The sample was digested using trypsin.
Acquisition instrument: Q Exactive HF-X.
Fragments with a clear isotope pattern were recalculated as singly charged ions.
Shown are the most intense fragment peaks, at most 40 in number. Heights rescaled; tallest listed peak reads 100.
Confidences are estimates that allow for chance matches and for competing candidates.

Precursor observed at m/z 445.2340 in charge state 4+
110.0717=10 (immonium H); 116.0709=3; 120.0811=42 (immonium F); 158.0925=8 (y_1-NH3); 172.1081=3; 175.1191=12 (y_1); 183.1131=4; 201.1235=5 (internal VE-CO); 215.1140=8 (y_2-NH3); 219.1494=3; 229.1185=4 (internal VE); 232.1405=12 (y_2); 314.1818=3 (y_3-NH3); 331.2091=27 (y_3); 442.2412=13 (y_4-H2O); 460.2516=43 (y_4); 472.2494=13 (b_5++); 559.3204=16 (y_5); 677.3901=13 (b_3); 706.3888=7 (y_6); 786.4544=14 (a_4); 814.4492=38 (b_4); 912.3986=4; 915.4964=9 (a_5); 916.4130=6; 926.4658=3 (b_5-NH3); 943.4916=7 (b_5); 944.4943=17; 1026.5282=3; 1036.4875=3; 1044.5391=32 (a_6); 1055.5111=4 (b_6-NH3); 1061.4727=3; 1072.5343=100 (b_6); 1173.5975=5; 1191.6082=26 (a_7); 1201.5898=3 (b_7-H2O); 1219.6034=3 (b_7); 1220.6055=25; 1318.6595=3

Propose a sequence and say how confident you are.
1. (+304.21)-RSEHEEFVEVGR (secure, 99%)

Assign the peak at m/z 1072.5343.
The ion observed at m/z 1072.5343 is b_6. It represents the first 6 residues (RSEHEE), charge 1+.